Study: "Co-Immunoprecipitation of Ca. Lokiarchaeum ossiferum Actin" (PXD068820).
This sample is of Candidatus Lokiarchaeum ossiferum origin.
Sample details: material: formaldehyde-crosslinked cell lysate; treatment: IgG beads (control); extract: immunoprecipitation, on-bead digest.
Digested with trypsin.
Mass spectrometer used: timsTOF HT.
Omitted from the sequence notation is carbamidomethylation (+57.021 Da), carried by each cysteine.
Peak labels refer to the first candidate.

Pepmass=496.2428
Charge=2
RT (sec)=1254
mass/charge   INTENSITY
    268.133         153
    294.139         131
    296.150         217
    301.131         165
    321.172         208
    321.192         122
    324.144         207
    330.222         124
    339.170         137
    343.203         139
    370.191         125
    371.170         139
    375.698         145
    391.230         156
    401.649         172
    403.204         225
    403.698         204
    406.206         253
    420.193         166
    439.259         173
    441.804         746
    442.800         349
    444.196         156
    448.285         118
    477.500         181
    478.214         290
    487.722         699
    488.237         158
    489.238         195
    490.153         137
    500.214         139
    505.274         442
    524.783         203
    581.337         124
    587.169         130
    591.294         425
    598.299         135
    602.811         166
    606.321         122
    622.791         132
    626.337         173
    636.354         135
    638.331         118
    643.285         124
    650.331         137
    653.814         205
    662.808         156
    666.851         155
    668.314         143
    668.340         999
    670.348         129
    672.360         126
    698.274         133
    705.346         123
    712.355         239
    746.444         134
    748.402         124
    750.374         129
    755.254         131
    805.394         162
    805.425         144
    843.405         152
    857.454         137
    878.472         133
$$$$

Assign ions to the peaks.
406.206 → y4
505.274 → y5 +V
668.340 → y6 +Y
805.394 → y7 +H
403.204 → y7++
324.144 → b2 +WH
488.237 → y5-NH3
650.331 → y6-H2O
296.150 → a2
487.722 → precursor-NH3++

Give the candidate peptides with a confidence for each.
WHYVGSSR
P(correct): 95%

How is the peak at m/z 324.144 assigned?
That peak, m/z 324.144, is b2: the first 2 residues (WH), charge 1+.